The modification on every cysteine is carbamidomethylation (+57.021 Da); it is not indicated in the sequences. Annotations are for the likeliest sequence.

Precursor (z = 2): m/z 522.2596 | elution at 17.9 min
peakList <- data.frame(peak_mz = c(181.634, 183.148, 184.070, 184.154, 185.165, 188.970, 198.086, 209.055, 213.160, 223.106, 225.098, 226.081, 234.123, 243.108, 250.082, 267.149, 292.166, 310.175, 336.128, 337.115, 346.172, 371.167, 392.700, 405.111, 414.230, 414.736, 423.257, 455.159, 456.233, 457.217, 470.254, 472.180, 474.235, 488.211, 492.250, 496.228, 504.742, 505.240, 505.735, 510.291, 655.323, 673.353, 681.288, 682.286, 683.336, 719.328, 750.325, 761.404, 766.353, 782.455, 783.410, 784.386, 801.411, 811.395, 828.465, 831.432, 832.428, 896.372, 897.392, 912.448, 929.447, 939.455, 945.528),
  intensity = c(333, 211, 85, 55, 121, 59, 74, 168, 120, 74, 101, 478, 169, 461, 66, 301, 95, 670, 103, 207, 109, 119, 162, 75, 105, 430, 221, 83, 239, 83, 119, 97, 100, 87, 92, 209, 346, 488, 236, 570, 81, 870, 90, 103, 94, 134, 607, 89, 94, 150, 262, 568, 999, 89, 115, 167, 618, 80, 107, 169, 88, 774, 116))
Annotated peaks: 310.175 (y2 +YK); 423.257 (y3 +L); 510.291 (y4 +S); 673.353 (y5 +Y); 801.411 (y6 +Q); 243.108 (b2 +NQ); 371.167 (b3 +Q); 292.166 (y2-H2O); 784.386 (y6-NH3); 392.700 (y6-NH3(2+)); 912.448 (y7-NH3); 456.233 (y7-H2O(2+)); 225.098 (b2-H2O); 226.081 (b2-NH3)
Possible sequences:
* NQQYSLYK: 99%
Modifications: none | Monoisotopic mass: 1042.5084 Da | Error: -3.6 ppm | Bond coverage: 5 of 7 | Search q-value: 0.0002 | Neutral mass: 1042.505 Da

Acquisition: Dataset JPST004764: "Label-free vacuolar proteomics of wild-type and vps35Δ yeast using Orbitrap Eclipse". Species sampled: Saccharomyces cerevisiae. The sample: strain: BY4741; material: isolated vacuoles; genotype: vps35 deletion; time: stationary phase. Proteolysis: trypsin. MS/MS on Orbitrap Eclipse, fragmentation by HCD.